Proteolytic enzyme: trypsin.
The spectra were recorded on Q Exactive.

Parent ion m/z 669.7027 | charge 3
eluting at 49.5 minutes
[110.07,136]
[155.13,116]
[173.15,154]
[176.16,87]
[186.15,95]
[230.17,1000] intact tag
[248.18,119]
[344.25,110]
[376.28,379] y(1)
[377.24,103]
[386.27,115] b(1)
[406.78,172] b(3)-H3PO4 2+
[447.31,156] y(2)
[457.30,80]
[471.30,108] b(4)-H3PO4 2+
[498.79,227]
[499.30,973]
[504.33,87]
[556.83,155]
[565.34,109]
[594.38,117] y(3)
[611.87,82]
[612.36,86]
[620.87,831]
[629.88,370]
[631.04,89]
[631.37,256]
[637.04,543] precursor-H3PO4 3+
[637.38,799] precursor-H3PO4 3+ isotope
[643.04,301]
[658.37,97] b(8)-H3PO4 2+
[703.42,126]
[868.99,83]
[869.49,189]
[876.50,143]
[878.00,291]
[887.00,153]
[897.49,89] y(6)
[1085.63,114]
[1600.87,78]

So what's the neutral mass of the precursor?
2006.086 Da [(m/z − 1.00728) × 3].

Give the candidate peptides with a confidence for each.
[+229.1629]-RK[+229.1629]S[+79.9663]EASSEFAK[+229.1629] (confidence 0.99)

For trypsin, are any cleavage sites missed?
Cleavage was missed after R1 and K2, for a total of 2.